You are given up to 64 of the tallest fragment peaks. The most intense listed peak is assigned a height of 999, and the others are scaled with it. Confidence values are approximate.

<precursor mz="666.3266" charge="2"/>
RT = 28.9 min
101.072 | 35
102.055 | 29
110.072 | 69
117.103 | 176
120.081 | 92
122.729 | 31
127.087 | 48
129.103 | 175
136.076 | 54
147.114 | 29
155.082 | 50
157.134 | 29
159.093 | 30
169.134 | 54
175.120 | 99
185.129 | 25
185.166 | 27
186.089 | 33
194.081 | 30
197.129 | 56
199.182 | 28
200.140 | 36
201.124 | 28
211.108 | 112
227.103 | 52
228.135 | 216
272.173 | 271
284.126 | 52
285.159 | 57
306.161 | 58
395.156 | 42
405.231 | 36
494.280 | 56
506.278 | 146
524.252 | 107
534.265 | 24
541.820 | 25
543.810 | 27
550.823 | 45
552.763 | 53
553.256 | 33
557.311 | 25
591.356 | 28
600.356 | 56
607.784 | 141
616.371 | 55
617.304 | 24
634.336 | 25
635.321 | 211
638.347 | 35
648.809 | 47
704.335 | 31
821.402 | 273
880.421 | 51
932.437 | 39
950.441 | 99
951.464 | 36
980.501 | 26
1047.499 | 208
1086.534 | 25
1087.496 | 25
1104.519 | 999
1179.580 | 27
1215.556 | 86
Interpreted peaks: 101.072 (imm(Q)), 102.055 (imm(E)), 127.087 (internal-GP-CO), 155.082 (internal-GP), 159.093 (imm(W)), 175.120 (y1), 186.089 (internal-QG), 200.140 (a2), 201.124 (internal-TV), 211.108 (b2-NH3), 227.103 (internal-PE), 228.135 (b2), 284.126 (internal-GPE), 285.159 (b3), 306.161 (y2), 405.231 (y3), 506.278 (y4), 524.252 (y8++), 552.763 (y9++), 607.784 (y10-H2O++), 635.321 (y5), 821.402 (y6), 932.437 (y7-H2O), 950.441 (y7), 1047.499 (y8), 1087.496 (y9-NH3), 1104.519 (y9), 1215.556 (y10-NH3)
Suggested sequence: VQGPEWETVMR - 99%
Modifications: none
Calculated mass: 1330.6340 Da
From protein: Uncharacterized protein (DVU_2998, Q726V8)
Protein positions: 167-177
Precursor neutral mass: 1330.639 Da

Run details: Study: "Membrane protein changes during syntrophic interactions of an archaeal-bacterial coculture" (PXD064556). The study's record names Nitratidesulfovibrio vulgaris str. Hildenborough and Methanococcus maripaludis S2. Enzyme: trypsin. Instrument and fragmentation method: Orbitrap Exploris 480, HCD.